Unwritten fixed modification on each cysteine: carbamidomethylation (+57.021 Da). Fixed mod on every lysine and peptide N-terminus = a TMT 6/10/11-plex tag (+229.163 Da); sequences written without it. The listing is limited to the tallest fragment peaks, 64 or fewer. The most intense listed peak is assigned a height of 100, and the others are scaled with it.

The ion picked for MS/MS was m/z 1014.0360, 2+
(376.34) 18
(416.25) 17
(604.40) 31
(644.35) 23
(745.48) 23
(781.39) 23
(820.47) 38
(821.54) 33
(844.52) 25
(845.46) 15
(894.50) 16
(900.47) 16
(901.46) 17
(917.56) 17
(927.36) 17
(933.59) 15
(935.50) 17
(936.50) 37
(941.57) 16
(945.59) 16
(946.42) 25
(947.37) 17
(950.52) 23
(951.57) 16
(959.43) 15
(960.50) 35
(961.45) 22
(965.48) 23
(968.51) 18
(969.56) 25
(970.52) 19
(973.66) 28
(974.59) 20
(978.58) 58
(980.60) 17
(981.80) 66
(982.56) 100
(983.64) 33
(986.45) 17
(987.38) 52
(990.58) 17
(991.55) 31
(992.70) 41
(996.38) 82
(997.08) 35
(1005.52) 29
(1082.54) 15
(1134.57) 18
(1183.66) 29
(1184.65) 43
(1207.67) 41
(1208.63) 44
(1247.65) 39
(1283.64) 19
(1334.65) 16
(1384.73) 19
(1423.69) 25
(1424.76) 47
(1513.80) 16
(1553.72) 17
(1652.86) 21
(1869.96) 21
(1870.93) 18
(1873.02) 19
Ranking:
1. GEVQ[Deamidated]TVTFDTDEVK, fairly high, 95%
Elemental formula: C83[13C]8H145N17[15N]2O32 | Calculated monoisotopic mass: 2026.0512 Da | Precursor mass error: +3.1 ppm | Share of listed intensity explained: 20% | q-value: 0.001 | From protein: Collagen alpha-1(XII) chain (Col12a1, Q60847) | Organism: Mus musculus | Precursor neutral mass: 2026.057 Da
What each peak is: y1 = 376.34 | b2 = 416.25 | y3 = 604.40 | b4 = 644.35 | b5 = 745.48 | y5 = 820.47 | b6 = 844.52 | b6 iso1 = 845.46 | y6-H2O or a7 = 917.56 | y6 = 935.50 | b7 = 945.59 | y7 = 1082.54 | y8 = 1183.66 | b9 = 1207.67 | b11 = 1423.69

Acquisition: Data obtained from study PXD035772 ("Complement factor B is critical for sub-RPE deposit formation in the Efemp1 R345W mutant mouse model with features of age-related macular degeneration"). The origin of the sample is Mus musculus. The protein sample was treated with trypsin for digestion. Acquisition details: instrument Orbitrap Fusion Lumos, fragmentation CID. The fragment scans are low resolution (about ±0.5 m/z).